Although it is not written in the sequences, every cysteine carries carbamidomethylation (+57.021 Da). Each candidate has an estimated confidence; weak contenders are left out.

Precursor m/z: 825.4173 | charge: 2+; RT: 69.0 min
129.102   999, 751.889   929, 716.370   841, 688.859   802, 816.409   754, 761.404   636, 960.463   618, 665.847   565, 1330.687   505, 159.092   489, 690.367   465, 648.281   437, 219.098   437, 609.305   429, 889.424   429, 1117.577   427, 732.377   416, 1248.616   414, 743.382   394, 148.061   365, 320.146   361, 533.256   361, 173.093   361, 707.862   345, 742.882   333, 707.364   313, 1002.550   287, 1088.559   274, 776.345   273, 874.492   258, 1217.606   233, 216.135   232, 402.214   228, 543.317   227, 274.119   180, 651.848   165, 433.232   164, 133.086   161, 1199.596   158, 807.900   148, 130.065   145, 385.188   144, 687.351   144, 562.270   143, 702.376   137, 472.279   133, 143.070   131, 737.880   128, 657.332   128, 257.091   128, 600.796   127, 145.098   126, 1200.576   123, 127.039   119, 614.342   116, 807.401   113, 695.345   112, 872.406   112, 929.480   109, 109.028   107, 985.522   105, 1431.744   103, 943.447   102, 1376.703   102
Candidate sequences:
* WSKMDQLAKELTAE (confident)
Modified residues: none
Precursor error: +4.2 ppm
Species: Homo sapiens
Measured neutral mass: 1648.820 Da
Residues whose order the peaks leave open: none
Assignments:
int. TA-CO	145.098
y1	148.061
Imm-W	159.092
int. TA	173.093
int. SK	216.135
y2	219.098
b2	274.119
y3	320.146
b3-NH3	385.188
b3	402.214
y4	433.232
int. KELT	472.279
b4	533.256
y5	562.270
b10-NH3++	600.796
b10++	609.305
b5	648.281
b11-NH3++	657.332
b11++	665.847
y12++	688.859
y6	690.367
b12-H2O++	707.364
b12-NH3++	707.862
b12++	716.370
y13++	732.377
b13-H2O++	742.882
b13-H2O++ M+1	743.382
b13++	751.889
y7	761.404
b6	776.345
prec-H2O++	816.409
b7-NH3	872.406
y8	874.492
b7	889.424
b8	960.463
y9-NH3	985.522
y9	1002.550
b9	1088.559
y10	1117.577
b10-H2O	1199.596
b10-NH3	1200.576
b10	1217.606
y11	1248.616
b11	1330.687
y12	1376.703
b12	1431.744

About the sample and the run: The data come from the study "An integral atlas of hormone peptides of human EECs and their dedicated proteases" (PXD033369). The sample material stems from Homo sapiens. Human ileum-derived organoids with doxycycline-inducible NEUROG3 were differentiated into enteroendocrine cells to study prohormone processing. CRISPR-Cas9 knockouts of hormone-processing proteases (PCSK1, PCSK2, PCSK1/PCSK2, CPE, CPB1 and others) were compared with parental and wild-type sibling clones by peptidomics of intracellular lysates and stimulated secretomes, in technical triplicates. Sample conditions: genotype: wild type. The analysis was done without digesting the sample with a protease. MS used: Orbitrap Exploris 480.